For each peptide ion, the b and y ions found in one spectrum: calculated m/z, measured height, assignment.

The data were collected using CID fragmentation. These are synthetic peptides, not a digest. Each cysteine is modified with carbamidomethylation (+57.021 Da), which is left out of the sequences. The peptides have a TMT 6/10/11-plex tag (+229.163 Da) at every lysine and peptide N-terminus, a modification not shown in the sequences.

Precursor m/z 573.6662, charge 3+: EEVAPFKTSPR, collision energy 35
175.12 6 y1
230.63 17 y4++
272.17 9 y2
359.20 23 y3
409.26 6 y5++
460.25 17 y4
488.26 51 b2
531.32 71 y7++
566.84 20 y8++
587.32 29 b3
616.37 86 y9++
630.37 43 b7++
658.36 66 b4
680.90 80 b8++
724.41 100 b9++
772.94 34 b10++
817.51 3 y5
902.48 3 b6
1061.63 14 y7
1132.67 6 y8

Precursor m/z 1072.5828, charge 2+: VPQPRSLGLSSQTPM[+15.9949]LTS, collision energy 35
329.24 33 b1
554.35 14 b3
564.27 29 y5
665.32 10 y6
740.43 10 b12++
790.95 19 b13++
795.91 10 y15++
807.50 5 b5
908.47 48 y17++
913.00 33 b15++
967.44 14 y9
969.54 52 b16++
1007.62 10 b7
1020.06 86 b17++
1177.73 14 b9
1264.76 10 b10
1351.79 10 b11
1479.85 24 b12
1580.90 76 b13
1590.82 19 y15
1815.93 100 y17

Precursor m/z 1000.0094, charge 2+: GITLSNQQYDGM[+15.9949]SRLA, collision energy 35
400.28 9 b2
501.32 9 b3
614.41 9 b4
650.33 36 y6
701.44 9 b5
898.94 18 b14++
928.42 9 y8
943.54 27 b7
955.49 36 b15++
1071.60 18 b8
1234.66 9 b9
1349.69 100 b10
1385.61 9 y12

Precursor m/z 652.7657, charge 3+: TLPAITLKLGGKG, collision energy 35
330.72 2 y5++
331.22 16 b1
433.30 2 y2
444.30 24 b2
490.32 6 y3
509.34 9 y6++
547.34 25 y4
565.89 11 y7++
612.39 7 b4
616.41 16 y8++
660.42 15 y5
672.95 3 y9++
705.48 20 b9++
708.47 3 y10++
725.48 7 b5
733.99 8 b10++
757.00 100 y11++
762.50 3 b11++
813.54 24 y12++
826.52 6 b6
939.61 3 b7
941.13 2 b12++
1017.68 5 y6
1130.77 2 y7
1231.81 2 y8

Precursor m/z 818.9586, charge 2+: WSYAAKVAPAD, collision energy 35
302.13 2 y3
373.17 1 y4
416.25 4 b1
472.24 1 y5
503.28 3 b2
583.34 24 b6++
632.88 47 b7++
666.34 2 b3
668.39 100 b8++
716.92 4 b9++
737.38 5 b4
752.44 20 b10++
808.42 2 b5
829.50 2 y6
900.54 3 y7
971.57 2 y8
1134.64 2 y9
1165.68 2 b6
1221.67 5 y10
1264.75 3 b7
1335.78 4 b8

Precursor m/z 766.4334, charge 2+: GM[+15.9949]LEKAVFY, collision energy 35
287.19 3 b1
329.15 2 y2
428.22 1 y3
428.76 2 y5++
434.23 2 b2
517.31 9 b5++
547.31 3 b3
552.83 30 b6++
602.36 100 b7++
675.90 84 b8++
676.35 44 b4
856.51 13 y5
985.56 6 y6
1098.64 5 y7
1203.72 1 b7
1245.68 1 y8

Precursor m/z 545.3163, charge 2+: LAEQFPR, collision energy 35
175.12 10 y1
272.17 22 y2
343.25 51 b1
414.29 53 b2
419.24 10 y3
547.30 2 y4
671.39 69 b4
676.34 18 y5
747.38 69 y6
818.46 100 b5
915.51 13 b6

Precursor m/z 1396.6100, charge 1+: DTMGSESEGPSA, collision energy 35
446.24 5 b2
577.29 12 b3
634.31 10 b4
721.34 18 b5
820.33 2 y9
850.38 48 b6
937.41 31 b7
951.37 1 y10
1052.42 4 y11
1066.46 100 b8
1123.48 59 b9
1220.53 5 b10
1307.56 24 b11